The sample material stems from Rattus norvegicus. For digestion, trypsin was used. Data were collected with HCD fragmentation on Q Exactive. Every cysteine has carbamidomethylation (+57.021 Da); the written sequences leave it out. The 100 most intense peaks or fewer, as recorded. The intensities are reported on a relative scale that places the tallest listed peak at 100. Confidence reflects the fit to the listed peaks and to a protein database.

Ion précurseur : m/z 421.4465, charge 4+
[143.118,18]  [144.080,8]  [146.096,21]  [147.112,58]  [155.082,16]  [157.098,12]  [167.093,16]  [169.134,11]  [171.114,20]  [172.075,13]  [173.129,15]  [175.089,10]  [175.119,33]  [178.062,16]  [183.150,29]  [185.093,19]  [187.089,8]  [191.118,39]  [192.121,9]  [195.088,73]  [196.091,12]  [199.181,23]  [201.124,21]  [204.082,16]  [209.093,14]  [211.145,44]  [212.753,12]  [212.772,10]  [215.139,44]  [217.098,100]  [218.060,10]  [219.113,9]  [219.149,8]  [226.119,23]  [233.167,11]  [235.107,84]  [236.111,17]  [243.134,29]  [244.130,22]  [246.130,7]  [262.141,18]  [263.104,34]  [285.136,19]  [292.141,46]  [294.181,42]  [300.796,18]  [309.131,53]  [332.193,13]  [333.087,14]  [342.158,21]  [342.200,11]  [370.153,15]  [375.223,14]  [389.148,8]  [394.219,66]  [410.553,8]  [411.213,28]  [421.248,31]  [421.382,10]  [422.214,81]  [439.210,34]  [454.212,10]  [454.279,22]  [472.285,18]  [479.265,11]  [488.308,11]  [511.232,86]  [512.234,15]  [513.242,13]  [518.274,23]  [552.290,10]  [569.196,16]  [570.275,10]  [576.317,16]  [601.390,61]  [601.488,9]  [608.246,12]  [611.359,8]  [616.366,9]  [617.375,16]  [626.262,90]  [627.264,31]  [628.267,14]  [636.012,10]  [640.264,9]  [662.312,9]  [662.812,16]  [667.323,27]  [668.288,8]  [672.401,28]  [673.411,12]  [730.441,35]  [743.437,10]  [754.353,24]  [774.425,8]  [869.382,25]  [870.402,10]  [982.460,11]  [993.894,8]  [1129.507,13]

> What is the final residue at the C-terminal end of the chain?
The residue is lysine (K).

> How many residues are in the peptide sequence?
14 residues.

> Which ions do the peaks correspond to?
m/z 147.11: y1
m/z 294.18: y2
m/z 454.21: y3
m/z 511.23: y4
m/z 626.26: y5
m/z 754.35: y6
m/z 869.38: y7
m/z 982.46: y8
m/z 662.31: y11 2+
m/z 263.10: b2
m/z 235.11: a2
m/z 292.14: int(PGH)
m/z 333.09: int(N[Deamidated]GC)
m/z 342.16: int(GHF)
m/z 439.21: int(PGHF)
m/z 513.24: int(HFLD)
m/z 552.29: int(PGHFL)
m/z 667.32: int(PGHFLD)
m/z 236.11: a2 iso1
m/z 512.23: y4 iso1
m/z 627.26: y5 iso1
m/z 628.27: y5 iso2

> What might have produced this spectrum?
FDPGHFLDKN[Deamidated]GCFK
Estimated probability: 0.99
Not ruled out: none